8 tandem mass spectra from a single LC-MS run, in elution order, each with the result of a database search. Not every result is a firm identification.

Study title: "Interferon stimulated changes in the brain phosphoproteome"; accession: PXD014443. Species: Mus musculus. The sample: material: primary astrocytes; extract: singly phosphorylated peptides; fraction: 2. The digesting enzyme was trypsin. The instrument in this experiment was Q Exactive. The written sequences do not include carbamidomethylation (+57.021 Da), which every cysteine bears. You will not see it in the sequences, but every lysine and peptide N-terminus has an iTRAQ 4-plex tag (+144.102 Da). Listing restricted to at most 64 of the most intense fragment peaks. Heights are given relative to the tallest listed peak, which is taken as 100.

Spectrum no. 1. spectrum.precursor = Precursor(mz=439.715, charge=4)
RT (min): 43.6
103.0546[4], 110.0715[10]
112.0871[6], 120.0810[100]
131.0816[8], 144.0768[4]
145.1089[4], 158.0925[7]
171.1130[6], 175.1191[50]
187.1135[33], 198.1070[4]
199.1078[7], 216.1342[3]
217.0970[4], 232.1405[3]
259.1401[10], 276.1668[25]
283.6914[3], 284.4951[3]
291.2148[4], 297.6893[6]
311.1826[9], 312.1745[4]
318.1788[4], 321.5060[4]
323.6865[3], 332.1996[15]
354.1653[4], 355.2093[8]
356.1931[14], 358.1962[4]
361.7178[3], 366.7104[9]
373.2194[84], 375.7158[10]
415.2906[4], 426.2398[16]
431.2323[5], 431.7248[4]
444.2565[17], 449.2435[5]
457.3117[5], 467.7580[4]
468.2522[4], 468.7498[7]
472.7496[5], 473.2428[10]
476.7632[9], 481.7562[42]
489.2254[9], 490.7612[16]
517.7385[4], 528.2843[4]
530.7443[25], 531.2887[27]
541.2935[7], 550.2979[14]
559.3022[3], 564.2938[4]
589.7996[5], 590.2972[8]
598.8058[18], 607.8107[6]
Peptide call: RRHS[Phospho]SETFSAPTR
How sure: 85%
Next best: RRHSS[Phospho]ETFSAPTR, probability 10%
Formula: C67[13C]3H115N25[15N]O25P; Bond coverage: 8 of 12
Fragment matches, taking the likeliest candidate: 110.07 (Imm-H), 112.09 (Imm-R-NH3), 120.08 (Imm-F), 145.11 (tag ion), 158.09 (y1-NH3), 171.11 (int(PT-CO)), 175.12 (y1), 187.11 (y3²⁺), 199.11 (int(PT)), 259.14 (y2-NH3), 276.17 (y2), 297.69 (b3²⁺), 332.20 (b4-H3PO4²⁺), 355.21 (y3-H2O), 356.19 (y3-NH3), 373.22 (y3), 375.72 (b5-H3PO4²⁺), 444.26 (y4), 457.31 (b2), 489.23 (b6²⁺), 490.76 (b7-H3PO4²⁺), 530.74 (b7-H2O²⁺), 531.29 (y5), 564.29 (b8-H3PO4²⁺), 607.81 (b9-H3PO4²⁺)

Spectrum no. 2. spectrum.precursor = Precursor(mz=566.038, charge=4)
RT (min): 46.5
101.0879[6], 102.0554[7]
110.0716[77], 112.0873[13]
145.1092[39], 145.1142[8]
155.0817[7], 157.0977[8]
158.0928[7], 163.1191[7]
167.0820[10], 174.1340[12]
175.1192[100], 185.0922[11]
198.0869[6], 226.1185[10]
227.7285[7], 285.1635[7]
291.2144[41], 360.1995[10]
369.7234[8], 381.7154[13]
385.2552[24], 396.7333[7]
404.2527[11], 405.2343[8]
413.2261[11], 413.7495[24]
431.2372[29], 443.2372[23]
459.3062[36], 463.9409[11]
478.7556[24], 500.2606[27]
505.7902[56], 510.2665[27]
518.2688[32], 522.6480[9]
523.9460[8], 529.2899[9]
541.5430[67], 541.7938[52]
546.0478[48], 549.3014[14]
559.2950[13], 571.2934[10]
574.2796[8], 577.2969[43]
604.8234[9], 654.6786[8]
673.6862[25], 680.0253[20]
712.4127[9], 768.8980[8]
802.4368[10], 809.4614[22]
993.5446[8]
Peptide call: GASASPQGRQS[Phospho]PSPSTRPIR
How sure: 90%
Formula: C87[13C]3H154N32[15N]O33P; Bond coverage: 8 of 19; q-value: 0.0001
Fragment matches: 112.09 (Imm-R-NH3), 145.11 (tag ion), 157.10 (int(SP-CO)), 158.09 (y1-NH3), 167.08 (int(SP-H2O)), 174.13 (a1), 175.12 (y1), 185.09 (int(SP)), 226.12 (int(PQ)), 360.20 (b3), 385.26 (y3), 405.23 (y7-NH3²⁺), 413.23 (b4-H2O), 413.75 (y7²⁺), 431.24 (b4), 478.76 (b9²⁺), 500.26 (b5-H2O), 505.79 (y9²⁺), 518.27 (b5), 541.54 (precursor-H3PO4⁴⁺), 541.79 (precursor-H3PO4⁴⁺ isotope), 577.30 (b11-H3PO4²⁺), 712.41 (y6-NH3), 809.46 (y7-NH3), 993.54 (y9-NH3)

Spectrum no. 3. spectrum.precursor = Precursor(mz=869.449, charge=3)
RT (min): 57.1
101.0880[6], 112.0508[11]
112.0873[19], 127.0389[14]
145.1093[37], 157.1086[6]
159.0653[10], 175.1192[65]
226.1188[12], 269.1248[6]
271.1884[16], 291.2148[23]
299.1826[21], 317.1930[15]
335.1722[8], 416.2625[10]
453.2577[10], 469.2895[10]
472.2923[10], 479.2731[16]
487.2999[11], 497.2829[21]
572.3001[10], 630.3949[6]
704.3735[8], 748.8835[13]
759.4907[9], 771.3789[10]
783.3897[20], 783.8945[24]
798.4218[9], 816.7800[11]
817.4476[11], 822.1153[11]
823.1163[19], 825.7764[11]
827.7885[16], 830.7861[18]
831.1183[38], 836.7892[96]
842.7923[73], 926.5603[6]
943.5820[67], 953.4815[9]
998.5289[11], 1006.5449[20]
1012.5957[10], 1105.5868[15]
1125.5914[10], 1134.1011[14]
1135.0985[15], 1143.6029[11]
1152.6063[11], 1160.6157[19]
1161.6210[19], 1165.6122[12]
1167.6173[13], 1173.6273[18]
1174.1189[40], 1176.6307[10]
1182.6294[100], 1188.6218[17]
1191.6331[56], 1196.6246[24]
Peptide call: PGPTPSGTNVGSSGRS[Phospho]PSKAVAAR
How sure: 98%
Formula: C100[13C]6H181N34[15N]2O38P; Bond coverage: 10 of 23; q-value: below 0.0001
Fragment matches: 112.09 (Imm-R-NH3), 145.11 (tag ion), 157.11 (y1-H2O), 175.12 (y1), 271.19 (a2), 299.18 (b2), 317.19 (y3), 416.26 (y4), 469.29 (a4), 472.29 (y8²⁺), 479.27 (b4-H2O), 487.30 (y5), 497.28 (b4), 748.88 (b15²⁺), 759.49 (y6), 783.39 (b16-H3PO4²⁺), 783.89 (b16-H3PO4²⁺ isotope), 836.79 (precursor-H3PO4³⁺), 926.56 (y8-NH3), 943.58 (y8), 953.48 (b9), 1006.54 (y20-H3PO4²⁺), 1012.60 (y9-H3PO4), 1105.59 (y22-H3PO4²⁺), 1134.10 (y23-H3PO4²⁺), 1167.62 (b23-H3PO4²⁺)

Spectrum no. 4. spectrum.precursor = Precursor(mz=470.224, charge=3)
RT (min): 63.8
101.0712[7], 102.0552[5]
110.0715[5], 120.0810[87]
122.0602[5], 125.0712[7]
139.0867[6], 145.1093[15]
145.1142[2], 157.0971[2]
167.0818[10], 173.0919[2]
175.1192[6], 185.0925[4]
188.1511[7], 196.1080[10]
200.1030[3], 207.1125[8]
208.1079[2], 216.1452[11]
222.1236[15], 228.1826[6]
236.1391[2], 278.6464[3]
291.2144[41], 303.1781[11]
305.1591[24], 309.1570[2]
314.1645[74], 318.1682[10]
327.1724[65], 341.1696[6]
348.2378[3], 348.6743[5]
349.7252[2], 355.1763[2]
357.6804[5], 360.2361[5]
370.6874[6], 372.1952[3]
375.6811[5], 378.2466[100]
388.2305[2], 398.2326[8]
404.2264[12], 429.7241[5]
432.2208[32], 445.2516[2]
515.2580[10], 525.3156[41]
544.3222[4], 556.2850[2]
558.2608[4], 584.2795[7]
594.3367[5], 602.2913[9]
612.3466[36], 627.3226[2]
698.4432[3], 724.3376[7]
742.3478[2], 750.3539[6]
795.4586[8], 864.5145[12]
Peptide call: ASETS[Phospho]PSFSK
How sure: 70%
Next best: ASET[Phospho]SPSFSK, probability 25%
Fragment matches, taking the likeliest candidate: 102.06 (Imm-E), 120.08 (Imm-F), 145.11 (tag ion), 157.10 (int(PS-CO)), 167.08 (int(PS-H2O)), 185.09 (int(PS)), 188.15 (a1), 216.15 (b1), 291.21 (y1), 303.18 (b2), 360.24 (y2-H2O), 378.25 (y2), 404.23 (a3), 432.22 (b3), 515.26 (b4-H2O), 525.32 (y3), 594.34 (y4-H2O), 602.29 (b5-H3PO4), 612.35 (y4)

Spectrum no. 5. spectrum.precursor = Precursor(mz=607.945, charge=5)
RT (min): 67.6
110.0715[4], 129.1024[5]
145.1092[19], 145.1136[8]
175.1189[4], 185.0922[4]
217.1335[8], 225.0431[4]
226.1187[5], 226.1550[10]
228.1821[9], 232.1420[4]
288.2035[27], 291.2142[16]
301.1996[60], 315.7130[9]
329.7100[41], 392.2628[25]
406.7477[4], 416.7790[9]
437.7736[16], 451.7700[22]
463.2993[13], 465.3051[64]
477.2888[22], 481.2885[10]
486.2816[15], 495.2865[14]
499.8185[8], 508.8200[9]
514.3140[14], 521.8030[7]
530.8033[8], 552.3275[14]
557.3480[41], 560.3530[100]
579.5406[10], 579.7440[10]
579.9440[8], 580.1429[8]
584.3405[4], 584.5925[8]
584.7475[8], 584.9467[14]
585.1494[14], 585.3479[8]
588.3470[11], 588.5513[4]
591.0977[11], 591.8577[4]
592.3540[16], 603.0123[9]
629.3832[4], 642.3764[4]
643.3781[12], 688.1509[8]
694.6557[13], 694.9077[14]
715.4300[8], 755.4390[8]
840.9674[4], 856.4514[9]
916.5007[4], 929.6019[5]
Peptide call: SGPKPFSAPKPQTS[Phospho]PSPKPATK
How sure: 90%
Next best: SGPKPFSAPKPQTSPS[Phospho]PKPATK, probability 5%
Formula: C121[13C]15H224N32[15N]5O38P; Bond coverage: 15 of 21
Fragment matches, taking the likeliest candidate: 145.11 (tag ion), 185.09 (int(PS)), 226.12 (int(PQ)), 232.14 (b1), 291.21 (y1), 329.71 (b4²⁺), 392.26 (y2), 416.78 (y5²⁺), 451.77 (b6²⁺), 463.30 (y3), 465.31 (y6²⁺), 477.29 (b10³⁺), 486.28 (b7-H2O²⁺), 495.29 (b7²⁺), 499.82 (y7-H2O²⁺), 508.82 (y7²⁺), 521.80 (b8-H2O²⁺), 530.80 (b8²⁺), 552.33 (b12³⁺), 557.35 (y8²⁺), 560.35 (y4), 588.35 (precursor-H3PO4⁵⁺), 588.55 (precursor-H3PO4⁵⁺ isotope), 591.86 (y9-H3PO4²⁺), 642.38 (y10-H3PO4²⁺), 715.43 (b10²⁺), 755.44 (b11-NH3²⁺), 929.60 (y6)

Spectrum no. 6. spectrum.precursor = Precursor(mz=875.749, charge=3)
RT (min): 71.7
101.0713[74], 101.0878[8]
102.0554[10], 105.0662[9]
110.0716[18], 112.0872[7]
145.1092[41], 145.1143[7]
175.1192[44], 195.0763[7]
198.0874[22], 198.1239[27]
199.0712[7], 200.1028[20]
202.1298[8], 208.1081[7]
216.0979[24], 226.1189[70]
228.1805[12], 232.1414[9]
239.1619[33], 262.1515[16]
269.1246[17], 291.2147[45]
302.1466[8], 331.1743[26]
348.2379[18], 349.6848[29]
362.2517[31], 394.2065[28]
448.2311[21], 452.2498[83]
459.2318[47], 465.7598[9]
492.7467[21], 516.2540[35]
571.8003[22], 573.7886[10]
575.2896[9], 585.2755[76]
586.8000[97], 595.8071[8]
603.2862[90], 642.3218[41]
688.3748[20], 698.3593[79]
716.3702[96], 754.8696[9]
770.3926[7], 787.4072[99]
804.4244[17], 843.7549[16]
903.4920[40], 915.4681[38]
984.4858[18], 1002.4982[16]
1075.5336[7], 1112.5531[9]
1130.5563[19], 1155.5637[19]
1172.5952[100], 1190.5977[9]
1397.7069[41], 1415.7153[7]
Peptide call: GEQGSLAQSQPQPGDKNS[Phospho]WSR
How sure: 98%
Formula: C101[13C]6H170N33[15N]2O40P; Bond coverage: 13 of 20
Fragment matches: 101.07 (Imm-Q), 102.06 (Imm-E), 112.09 (Imm-R-NH3), 145.11 (tag ion), 175.12 (y1), 198.09 (int(QS-H2O)), 198.12 (int(QP-CO)), 200.10 (int(AQ)), 202.13 (b1), 216.10 (int(QS)), 226.12 (int(QP)), 262.15 (y2), 331.17 (b2), 448.23 (y3), 452.25 (y6-H3PO4²⁺), 459.23 (b3), 516.25 (b4), 575.29 (a5), 585.28 (b5-H2O), 586.80 (y9-H3PO4²⁺), 603.29 (b5), 688.37 (a6), 698.36 (b6-H2O), 716.37 (b6), 787.41 (b7), 903.49 (y6-H3PO4), 915.47 (b8), 984.49 (b9-H2O), 1002.50 (b9), 1075.53 (y8-H3PO4), 1112.55 (b10-H2O), 1130.56 (b10), 1172.60 (y9-H3PO4), 1397.71 (y11-H3PO4)

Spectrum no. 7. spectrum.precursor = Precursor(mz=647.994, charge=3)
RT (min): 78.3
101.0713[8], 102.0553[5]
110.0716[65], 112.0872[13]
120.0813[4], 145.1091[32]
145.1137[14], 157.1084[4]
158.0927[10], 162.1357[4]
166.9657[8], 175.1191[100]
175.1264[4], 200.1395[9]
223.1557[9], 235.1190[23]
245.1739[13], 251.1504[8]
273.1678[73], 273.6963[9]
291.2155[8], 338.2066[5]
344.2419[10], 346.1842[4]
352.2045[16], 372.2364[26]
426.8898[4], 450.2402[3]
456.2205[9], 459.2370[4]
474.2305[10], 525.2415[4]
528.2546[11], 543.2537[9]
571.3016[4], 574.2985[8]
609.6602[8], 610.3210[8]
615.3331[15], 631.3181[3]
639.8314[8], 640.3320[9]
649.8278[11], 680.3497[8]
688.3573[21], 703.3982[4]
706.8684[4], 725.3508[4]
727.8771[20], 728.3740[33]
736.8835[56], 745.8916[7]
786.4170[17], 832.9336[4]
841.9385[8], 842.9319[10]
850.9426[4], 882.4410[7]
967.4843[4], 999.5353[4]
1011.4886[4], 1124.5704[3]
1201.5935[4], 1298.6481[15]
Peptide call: QVPPHIELSRS[Phospho]PSDR
How sure: 90%
Formula: C77[13C]3H133N25[15N]O28P; Bond coverage: 5 of 14
Fragment matches: 101.07 (Imm-Q), 102.06 (Imm-E), 110.07 (Imm-H), 112.09 (Imm-R-NH3), 145.11 (tag ion), 157.11 (y1-H2O), 158.09 (y1-NH3), 175.12 (y1), 223.16 (int(HI-CO)), 235.12 (int(PH)), 245.17 (a1), 251.15 (int(HI)), 273.17 (b1), 344.24 (a2), 352.20 (b5²⁺), 372.24 (b2), 450.24 (y8-H3PO4²⁺), 456.22 (y4-H2O), 474.23 (y4), 543.25 (y5-H3PO4), 571.30 (y10-H3PO4²⁺), 574.30 (int(PPHIE)), 615.33 (precursor-H3PO4³⁺), 639.83 (y11-H3PO4²⁺), 640.33 (y11-H3PO4²⁺ isotope), 688.36 (y12-H3PO4²⁺), 703.40 (b5), 736.88 (y13-H3PO4²⁺), 786.42 (y14-H3PO4²⁺)

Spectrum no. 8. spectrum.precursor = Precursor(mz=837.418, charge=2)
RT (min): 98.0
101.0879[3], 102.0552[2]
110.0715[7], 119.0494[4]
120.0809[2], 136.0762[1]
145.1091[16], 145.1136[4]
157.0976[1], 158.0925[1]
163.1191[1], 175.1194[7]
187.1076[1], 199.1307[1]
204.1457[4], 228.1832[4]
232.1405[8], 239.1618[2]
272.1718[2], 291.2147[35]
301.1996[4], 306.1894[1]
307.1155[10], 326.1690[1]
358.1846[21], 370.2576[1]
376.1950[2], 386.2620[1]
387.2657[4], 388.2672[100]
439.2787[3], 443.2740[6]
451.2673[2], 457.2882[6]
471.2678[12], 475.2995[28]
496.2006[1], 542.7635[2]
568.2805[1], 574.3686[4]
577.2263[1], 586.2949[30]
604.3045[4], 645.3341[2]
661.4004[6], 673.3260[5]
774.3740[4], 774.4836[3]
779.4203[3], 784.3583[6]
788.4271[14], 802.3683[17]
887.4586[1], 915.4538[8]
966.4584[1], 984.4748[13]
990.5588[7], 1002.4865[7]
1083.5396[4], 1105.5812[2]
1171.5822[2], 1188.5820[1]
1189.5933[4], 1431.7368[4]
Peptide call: SGS[Phospho]LDSELSVSPK
How sure: 95%
Formula: C62[13C]6H117N16[15N]2O28P; Bond coverage: 9 of 12; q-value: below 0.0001
Fragment matches: 102.06 (Imm-E), 145.11 (tag ion), 187.11 (int(SV)), 204.15 (a1), 232.14 (b1), 291.21 (y1), 358.18 (b3-H3PO4), 370.26 (y2-H2O), 388.27 (y2), 457.29 (y3-H2O), 471.27 (b4-H3PO4), 475.30 (y3), 574.37 (y4), 586.29 (b5-H3PO4), 661.40 (y5), 673.33 (b6-H3PO4), 774.48 (y6), 788.43 (precursor-H3PO4²⁺), 802.37 (b7-H3PO4), 915.45 (b8-H3PO4), 990.56 (y8), 1002.49 (b9-H3PO4), 1105.58 (y9), 1188.58 (b11-H3PO4)